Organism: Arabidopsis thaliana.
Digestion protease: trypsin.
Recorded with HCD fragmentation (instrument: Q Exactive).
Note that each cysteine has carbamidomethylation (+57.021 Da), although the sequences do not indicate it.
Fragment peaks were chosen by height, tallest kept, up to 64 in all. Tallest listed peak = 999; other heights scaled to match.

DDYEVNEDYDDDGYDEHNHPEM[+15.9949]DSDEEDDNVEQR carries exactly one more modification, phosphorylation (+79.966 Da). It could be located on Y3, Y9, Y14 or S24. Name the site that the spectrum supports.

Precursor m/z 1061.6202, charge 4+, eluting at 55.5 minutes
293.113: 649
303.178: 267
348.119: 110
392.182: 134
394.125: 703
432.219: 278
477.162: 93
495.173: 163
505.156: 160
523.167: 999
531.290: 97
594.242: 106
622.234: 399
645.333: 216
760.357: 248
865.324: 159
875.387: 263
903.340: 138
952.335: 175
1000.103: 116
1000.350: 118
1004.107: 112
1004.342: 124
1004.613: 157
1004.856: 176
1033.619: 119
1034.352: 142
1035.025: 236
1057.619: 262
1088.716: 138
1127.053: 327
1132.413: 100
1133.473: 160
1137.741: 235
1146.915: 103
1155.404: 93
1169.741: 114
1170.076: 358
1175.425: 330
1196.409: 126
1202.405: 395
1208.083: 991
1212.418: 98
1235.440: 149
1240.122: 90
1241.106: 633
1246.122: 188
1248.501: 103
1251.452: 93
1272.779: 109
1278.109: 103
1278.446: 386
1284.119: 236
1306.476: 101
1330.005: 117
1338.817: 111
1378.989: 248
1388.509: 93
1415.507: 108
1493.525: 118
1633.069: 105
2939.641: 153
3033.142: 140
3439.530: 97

A modification at S24 accounts for y15^2+ at 952.335 and y11 at 1415.507, whereas one at Y14 does not. On the basis of y15^2+ at 952.335, y25^3+ at 1034.352 and y24^2+ at 1493.525, the site that fits is S24, not Y9. b3 at 394.125, b4 at 523.167 and y29^3+ at 1208.083 can be matched with the modification on S24, but not with it on Y3. Site: S24. Peptide: DDYEVNEDYDDDGYDEHNHPEM[+15.9949]DS[+79.9663]DEEDDNVEQR.

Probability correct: 0.99
Ions assigned: 293.113 = int(YE), 303.178 = y2, 392.182 = int(YEV), 394.125 = b3, 432.219 = y3, 495.173 = a4, 505.156 = b4-18, 523.167 = b4, 531.290 = y4, 594.242 = a5, 622.234 = b5, 645.333 = y5, 760.357 = y6, 865.324 = b7, 875.387 = y7, 903.340 = y15-98^2+, 952.335 = y15^2+, 1004.107 = y32^4+, 1034.352 = y25^3+, 1088.716 = y26^3+, 1127.053 = y27^3+, 1133.473 = y9, 1170.076 = y28^3+, 1208.083 = y29^3+, 1241.106 = y30^3+, 1248.501 = y10, 1284.119 = y31^3+, 1415.507 = y11, 1493.525 = y24^2+